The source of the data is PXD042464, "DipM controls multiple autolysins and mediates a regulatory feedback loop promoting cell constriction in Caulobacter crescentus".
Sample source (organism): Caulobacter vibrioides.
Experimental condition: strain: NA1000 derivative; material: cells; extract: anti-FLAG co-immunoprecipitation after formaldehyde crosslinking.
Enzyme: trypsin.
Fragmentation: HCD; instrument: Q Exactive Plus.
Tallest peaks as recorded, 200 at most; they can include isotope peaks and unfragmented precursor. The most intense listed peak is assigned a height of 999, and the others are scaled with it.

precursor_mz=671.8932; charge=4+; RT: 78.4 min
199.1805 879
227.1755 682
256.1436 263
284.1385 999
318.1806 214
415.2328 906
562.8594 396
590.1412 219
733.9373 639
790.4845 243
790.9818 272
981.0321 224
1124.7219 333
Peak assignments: 199.1805 -> a2; 227.1755 -> b2; 562.8594 -> y10++; 733.9373 -> y14++; 790.4845 -> y15++; 790.9818 -> y15++ iso1; 981.0321 -> y18++; 1124.7219 -> y10
Candidates, best first:
#1 LIVVEGIYSMIGDVAPLKEIAAVKR (prob. 60%)
Measured neutral mass: 2683.544 Da